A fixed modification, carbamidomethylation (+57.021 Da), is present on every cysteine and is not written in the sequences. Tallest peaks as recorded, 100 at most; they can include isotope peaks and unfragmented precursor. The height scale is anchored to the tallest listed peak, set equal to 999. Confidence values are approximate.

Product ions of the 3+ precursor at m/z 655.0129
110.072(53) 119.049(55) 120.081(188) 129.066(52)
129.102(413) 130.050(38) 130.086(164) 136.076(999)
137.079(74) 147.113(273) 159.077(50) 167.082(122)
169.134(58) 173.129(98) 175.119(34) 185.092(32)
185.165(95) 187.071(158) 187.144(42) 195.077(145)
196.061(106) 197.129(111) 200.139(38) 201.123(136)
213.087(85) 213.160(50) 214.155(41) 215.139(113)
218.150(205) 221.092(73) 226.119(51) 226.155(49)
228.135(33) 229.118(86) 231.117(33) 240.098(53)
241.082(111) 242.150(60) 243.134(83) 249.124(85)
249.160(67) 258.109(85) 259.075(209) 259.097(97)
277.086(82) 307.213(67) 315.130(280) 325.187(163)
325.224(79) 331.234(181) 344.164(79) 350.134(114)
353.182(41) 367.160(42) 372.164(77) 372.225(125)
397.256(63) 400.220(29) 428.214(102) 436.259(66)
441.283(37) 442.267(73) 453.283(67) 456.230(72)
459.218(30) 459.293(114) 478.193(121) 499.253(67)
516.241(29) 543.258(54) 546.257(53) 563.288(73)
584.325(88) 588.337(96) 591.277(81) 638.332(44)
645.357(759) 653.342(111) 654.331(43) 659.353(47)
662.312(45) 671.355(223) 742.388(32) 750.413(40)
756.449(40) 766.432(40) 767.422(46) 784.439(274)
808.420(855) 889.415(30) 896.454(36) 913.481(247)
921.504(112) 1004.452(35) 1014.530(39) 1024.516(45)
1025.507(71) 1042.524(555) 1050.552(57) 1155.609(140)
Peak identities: y1-H2O at 129.102, y1-NH3 at 130.086, imm. Y at 136.076, imm. Y+i at 137.079, y1 at 147.113, internal GE-CO at 159.077, internal PV-CO at 169.134, internal GE at 187.071, internal PV at 197.129, y2-H2O at 200.139, y2-NH3 at 201.123, internal QL-CO at 214.155, internal IE-CO at 215.139, y2 at 218.150, internal YG at 221.092, b2 at 226.155, internal VQ at 228.135, internal EQ-H2O at 240.098, internal QL at 242.150, internal IE at 243.134, internal EQ at 258.109, b3-H2O at 307.213, internal GEQ at 315.130, internal PVQ at 325.187, b3 at 325.224, y3 at 331.234, internal YGE at 350.134, internal GEQL at 428.214, b4-NH3 at 436.259, y4-H2O at 441.283, y4-NH3 at 442.267, b4 at 453.283, internal PVQM at 456.230, y4 at 459.293, internal YGEQ at 478.193, internal PVQMS at 543.258, b5 at 584.325, y5 at 588.337, y11-NH3^2 at 638.332, y6 at 645.357, b6-H2O at 653.342, b6 at 671.355, a7 at 756.449, b7-H2O at 766.432, b7 at 784.439, y7 at 808.420, b8-NH3 at 896.454, b8 at 913.481, y8 at 921.504, a9 at 1014.530, b9-H2O at 1024.516, b9-NH3 at 1025.507, b9 at 1042.524, y9 at 1050.552, b10 at 1155.609
Top candidate: KPVQMSIEEIYGEQLAK
How sure: 0.99
Other candidates: none in contention
Modifications: none; Formula: C87H143N21O28S; Error: +1.9 ppm; Intensity explained: 74%; Backbone bonds with an ion: 15 of 16; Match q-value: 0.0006; Protein match: Coatomer subunit gamma (LOC118280356, A0A2H1WIN6); Protein's organism: Spodoptera frugiperda; Stretches of unproven order: K1-P2

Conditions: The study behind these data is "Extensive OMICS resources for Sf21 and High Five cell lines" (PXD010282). Organisms in this study: Spodoptera frugiperda and Trichoplusia ni. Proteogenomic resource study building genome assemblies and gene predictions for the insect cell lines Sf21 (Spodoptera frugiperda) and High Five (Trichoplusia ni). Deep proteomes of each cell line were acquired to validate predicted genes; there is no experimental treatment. The sample: strain: Sf21; material: cells; extract: tryptic peptides, high pH reversed-phase prefractionated; method: MaxQuant Andromeda peak list, HCD FTMS. Enzymatic digestion was performed using trypsin. Fragment m/z values are singly charged equivalents where a charge could be assigned, and as recorded otherwise.